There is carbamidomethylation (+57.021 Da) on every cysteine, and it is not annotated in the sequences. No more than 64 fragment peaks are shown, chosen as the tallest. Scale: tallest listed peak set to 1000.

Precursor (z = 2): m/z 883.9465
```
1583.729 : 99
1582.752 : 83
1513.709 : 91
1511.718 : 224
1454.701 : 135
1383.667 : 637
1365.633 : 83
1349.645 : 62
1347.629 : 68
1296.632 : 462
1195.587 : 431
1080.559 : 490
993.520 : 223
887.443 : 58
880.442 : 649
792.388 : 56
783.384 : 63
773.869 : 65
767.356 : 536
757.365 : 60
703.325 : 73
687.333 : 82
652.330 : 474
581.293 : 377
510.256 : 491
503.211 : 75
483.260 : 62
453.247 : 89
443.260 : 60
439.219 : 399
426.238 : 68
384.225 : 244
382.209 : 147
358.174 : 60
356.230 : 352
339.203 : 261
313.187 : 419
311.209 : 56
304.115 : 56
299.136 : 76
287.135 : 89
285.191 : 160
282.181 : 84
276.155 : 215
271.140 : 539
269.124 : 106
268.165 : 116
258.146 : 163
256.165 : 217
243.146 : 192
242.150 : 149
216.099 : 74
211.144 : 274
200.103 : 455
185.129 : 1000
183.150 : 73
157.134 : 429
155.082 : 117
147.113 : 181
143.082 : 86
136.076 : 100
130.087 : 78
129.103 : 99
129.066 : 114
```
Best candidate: LAAGASTDSLLDAAAYEK (near certain, 99%)
Elemental formula: C76H123N19O29
Precursor mass error: +2.8 ppm
Cleavages seen: 16 of 17
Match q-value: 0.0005
Source protein: Glycine cleavage system H protein (gcvH, A0AAW9CZC8)
Observed mass: 1765.878 Da
Order taken from the database: L1-A2
Matched peaks:
129.066 → internal AG
129.103 → y1-H2O+
130.087 → y1-NH3+
136.076 → Y immonium
143.082 → internal AA
147.113 → y1+
157.134 → a2+
185.129 → b2+
200.103 → internal AAG
216.099 → internal GAS
256.165 → b3+
258.146 → y2-H2O+
271.140 → internal AAGA
276.155 → y2+
285.191 → a4+
287.135 → internal AGAS
304.115 → internal STD
313.187 → b4+
356.230 → a5+
384.225 → b5+
439.219 → y3+
453.247 → b6-H2O+
510.256 → y4+
581.293 → y5+
652.330 → y6+
687.333 → b8+
767.356 → y7+
880.442 → y8+
887.443 → b10+
993.520 → y9+
1080.559 → y10+
1195.587 → y11+
1296.632 → y12+
1383.667 → y13+
1454.701 → y14+
1511.718 → y15+
1582.752 → y16+

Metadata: Species listed for the study: Homo sapiens and Burkholderia thailandensis. The sample: extract: total lysate (input); fraction: gel band 9. The peptides result from digestion with trypsin. Mass spectrometer used: Q Exactive.